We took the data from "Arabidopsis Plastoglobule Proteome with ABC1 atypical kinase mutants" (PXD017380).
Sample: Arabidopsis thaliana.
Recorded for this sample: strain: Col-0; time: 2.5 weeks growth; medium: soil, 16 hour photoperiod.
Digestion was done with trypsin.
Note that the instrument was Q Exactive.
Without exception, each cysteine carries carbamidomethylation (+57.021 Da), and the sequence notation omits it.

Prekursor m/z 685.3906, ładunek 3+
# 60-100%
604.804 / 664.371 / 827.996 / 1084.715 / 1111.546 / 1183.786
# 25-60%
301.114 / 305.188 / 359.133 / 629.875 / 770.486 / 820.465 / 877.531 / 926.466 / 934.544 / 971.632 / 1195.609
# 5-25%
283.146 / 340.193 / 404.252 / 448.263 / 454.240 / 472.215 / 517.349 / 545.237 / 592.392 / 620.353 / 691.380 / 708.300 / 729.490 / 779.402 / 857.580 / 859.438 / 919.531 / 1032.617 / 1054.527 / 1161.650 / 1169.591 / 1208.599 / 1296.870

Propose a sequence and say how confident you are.
DANVDDQIVLNKVLLVGTK [99%]

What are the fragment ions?
305.188: y3; 404.252: y4; 729.490: y7; 857.580: y8; 971.632: y9; 1084.715: y10; 1183.786: y11; 592.392: y11++; 1296.870: y12; 770.486: y14++; 827.996: y15++; 877.531: y16++; 934.544: y17++; 301.114: b3
Further peaks fit a co-eluting peptide: YPGGAFDPLGYSK (2+), giving 664.371: y6; 708.300: b7; 779.402: y7; 926.466: y8; 1054.527: y10; 1111.546: y11; 1208.599: y12